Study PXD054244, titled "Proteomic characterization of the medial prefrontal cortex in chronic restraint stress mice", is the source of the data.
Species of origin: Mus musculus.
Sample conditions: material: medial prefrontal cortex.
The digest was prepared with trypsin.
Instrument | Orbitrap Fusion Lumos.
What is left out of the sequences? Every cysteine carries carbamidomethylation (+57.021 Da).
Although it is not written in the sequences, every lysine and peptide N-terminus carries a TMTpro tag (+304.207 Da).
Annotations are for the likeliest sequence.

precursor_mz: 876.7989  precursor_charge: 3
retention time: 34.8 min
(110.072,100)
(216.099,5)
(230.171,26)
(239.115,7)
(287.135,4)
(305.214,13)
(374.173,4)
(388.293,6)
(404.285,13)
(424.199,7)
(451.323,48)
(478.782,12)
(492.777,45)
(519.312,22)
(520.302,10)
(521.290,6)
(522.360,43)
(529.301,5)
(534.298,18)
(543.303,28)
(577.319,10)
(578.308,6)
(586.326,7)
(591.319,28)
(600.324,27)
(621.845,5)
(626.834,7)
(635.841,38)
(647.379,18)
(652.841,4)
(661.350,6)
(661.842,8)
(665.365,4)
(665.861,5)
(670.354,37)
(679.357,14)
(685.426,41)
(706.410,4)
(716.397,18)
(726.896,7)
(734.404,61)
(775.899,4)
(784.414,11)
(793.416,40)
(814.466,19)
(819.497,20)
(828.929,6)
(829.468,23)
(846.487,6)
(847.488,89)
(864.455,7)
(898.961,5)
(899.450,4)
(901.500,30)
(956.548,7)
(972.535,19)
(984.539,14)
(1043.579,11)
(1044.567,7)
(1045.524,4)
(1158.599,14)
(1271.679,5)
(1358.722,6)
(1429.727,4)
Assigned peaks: [(451.323, "y1"), (522.360, "y2"), (685.426, "y3"), (814.466, "y4"), (901.500, "y5"), (972.535, "y6"), (1043.579, "y7"), (1158.599, "y8"), (1271.679, "y9"), (1358.722, "y10"), (661.350, "y16^3"), (404.285, "b1"), (519.312, "b2"), (647.379, "b3"), (734.404, "b4"), (847.488, "b5"), (984.539, "b6"), (492.777, "b6^2"), (543.303, "b7^2"), (600.324, "b8^2"), (635.841, "b9^2"), (679.357, "b10^2"), (793.416, "b12^2"), (828.929, "b13^2"), (864.455, "b14^2"), (716.397, "b4-H2O"), (829.468, "b5-H2O"), (534.298, "b7-H2O^2"), (591.319, "b8-H2O^2"), (626.834, "b9-H2O^2"), (670.354, "b10-H2O^2"), (726.896, "b11-H2O^2"), (784.414, "b12-H2O^2"), (898.961, "b15-H2O^2"), (899.450, "b15-NH3^2"), (706.410, "a4"), (819.497, "a5"), (956.548, "a6"), (216.099, "int QS"), (239.115, "int HT"), (287.135, "int TNA"), (424.199, "int HTNA"), (110.072, "H immonium"), (305.214, "intact tag")]
Sequence: VDQSLHTNASLDAASEYAK
Reliability: 99%
Mods: only the fixed ones
Molecular formula: C101[13C]14H184N26[15N]4O39
Calculated mass: 2627.3688 Da
Error: +2.3 ppm
Explained intensity: 87%
Cleavages seen: 18 of 18
Observed mass: 2627.375 Da
Stretches of unproven order: none